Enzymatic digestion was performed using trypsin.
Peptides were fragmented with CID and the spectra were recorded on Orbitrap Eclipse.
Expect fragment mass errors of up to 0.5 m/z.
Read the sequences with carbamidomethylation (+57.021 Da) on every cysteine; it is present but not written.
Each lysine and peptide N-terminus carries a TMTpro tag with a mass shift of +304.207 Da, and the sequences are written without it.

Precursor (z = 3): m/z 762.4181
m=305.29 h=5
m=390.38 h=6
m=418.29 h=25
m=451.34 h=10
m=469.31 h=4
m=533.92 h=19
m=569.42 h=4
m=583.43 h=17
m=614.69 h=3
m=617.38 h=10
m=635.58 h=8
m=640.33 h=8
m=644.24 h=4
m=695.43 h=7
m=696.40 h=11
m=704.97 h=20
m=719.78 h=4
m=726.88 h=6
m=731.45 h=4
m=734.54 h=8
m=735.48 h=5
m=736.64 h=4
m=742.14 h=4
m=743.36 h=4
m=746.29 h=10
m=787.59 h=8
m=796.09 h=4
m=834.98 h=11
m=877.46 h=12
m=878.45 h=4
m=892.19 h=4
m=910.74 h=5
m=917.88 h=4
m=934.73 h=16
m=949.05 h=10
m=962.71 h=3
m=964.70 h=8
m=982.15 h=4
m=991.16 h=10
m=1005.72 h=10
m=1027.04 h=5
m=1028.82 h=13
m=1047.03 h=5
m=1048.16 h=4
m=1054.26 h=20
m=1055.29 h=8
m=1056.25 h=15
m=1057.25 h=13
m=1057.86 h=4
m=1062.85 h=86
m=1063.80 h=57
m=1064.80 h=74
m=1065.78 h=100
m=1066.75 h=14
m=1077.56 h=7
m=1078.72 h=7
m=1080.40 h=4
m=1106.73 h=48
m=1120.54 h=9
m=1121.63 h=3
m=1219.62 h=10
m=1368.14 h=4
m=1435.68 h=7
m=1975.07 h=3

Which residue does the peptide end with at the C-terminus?
The residue is arginine (R).

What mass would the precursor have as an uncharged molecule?
Result 2284.232 Da; calc: (m/z − 1.00728) × 3.

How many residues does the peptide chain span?
Number of residues: 14.

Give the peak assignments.
a1 = 390.38 | b1 = 418.29 | b3^2+ = 469.31 | b4^2+ = 533.92 | b5^2+ = 583.43 | y5 = 617.38 | b6^2+ = 640.33 | b7-17^2+ or b7-18^2+ = 696.40 | b7^2+ = 704.97 | y6 = 746.29 | b9^2+ = 834.98 | y7 = 877.46 | y7 13C = 878.45 | b10^2+ = 892.19 | y13^2+ = 934.73 | b11^2+ = 949.05 | b12^2+ = 1005.72 | b13-18^2+ = 1047.03 | b13^2+ = 1056.25 | y9 = 1120.54 | y9 13C = 1121.63 | y10 = 1219.62 | y12 = 1435.68

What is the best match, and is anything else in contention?
LKSEVNEMENNLTR, probability 99%

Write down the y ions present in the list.
y5, y6, y7, y9, y10, y12 and y13.

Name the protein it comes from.
TGF-beta-activated kinase 1 and MAP3K7-binding protein 2 (TAB2, Q9NYJ8), residues 561 to 574.

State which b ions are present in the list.
b1, b3, b4, b5, b6, b7, b9, b10, b11, b12 and b13.

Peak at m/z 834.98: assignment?
The ion b9^2+ gives the peak at m/z 834.98; it corresponds to the first 9 residues (LKSEVNEME), charge 2+.